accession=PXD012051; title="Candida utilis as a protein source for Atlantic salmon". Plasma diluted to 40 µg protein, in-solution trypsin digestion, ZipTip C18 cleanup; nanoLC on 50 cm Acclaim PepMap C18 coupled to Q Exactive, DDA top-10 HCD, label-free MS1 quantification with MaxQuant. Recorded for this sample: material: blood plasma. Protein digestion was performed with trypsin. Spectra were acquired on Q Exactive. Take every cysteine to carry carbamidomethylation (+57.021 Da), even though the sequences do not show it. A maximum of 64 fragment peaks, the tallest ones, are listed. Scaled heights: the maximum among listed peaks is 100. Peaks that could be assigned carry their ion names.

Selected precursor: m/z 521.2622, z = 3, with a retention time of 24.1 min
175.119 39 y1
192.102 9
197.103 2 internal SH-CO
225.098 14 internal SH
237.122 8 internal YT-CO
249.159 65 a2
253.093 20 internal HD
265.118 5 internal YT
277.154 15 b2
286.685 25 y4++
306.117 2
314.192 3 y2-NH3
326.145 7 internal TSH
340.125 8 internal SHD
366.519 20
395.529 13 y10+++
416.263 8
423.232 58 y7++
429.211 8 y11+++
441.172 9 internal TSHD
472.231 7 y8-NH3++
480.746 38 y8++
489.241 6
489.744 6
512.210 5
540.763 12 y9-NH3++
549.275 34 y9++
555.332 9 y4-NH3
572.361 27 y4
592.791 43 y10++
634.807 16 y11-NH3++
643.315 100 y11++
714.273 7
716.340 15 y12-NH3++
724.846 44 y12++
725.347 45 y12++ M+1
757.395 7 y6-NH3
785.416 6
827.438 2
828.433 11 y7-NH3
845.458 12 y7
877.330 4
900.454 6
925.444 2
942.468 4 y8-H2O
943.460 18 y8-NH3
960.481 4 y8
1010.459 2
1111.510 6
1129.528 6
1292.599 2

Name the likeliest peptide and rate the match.
IYTSHDASDQIRR
Probability correct: 99%